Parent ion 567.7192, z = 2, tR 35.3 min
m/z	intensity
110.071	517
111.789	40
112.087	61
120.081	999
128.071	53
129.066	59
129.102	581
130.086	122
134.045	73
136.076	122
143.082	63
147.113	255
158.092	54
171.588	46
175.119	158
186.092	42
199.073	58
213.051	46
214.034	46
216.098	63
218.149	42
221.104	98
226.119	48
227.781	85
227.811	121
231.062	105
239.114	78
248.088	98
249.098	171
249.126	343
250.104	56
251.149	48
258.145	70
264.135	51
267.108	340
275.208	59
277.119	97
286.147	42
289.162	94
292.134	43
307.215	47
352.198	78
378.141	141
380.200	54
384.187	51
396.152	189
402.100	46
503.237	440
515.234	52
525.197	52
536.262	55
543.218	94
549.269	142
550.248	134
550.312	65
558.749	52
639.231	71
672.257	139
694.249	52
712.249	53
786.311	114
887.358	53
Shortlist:
* FEEHENTND (very high)
Modifications: none
Elemental formula: C46H63N13O21
Monoisotopic mass: 1133.4261 Da
Error: -2.0 ppm
Intensity explained: 40%
Cleavages seen: 6 of 8
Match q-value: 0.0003
Stretches of unproven order: F1-E2, E3-H4
Peak identities:
110.071: H immonium
120.081: F immonium
134.045: y_1
231.062: y_2-NH3
248.088: y_2
249.126: a_2
277.119: b_2
378.141: EEH-H2O internal
396.152: EEH internal
525.197: EEHE internal
543.218: b_4
672.257: b_5
712.249: y_6-NH3
786.311: b_6
887.358: b_7

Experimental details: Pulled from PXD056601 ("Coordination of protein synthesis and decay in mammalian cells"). Derived from Mus musculus. Digest: trypsin. Instrument: Orbitrap Exploris 480; fragmentation: HCD.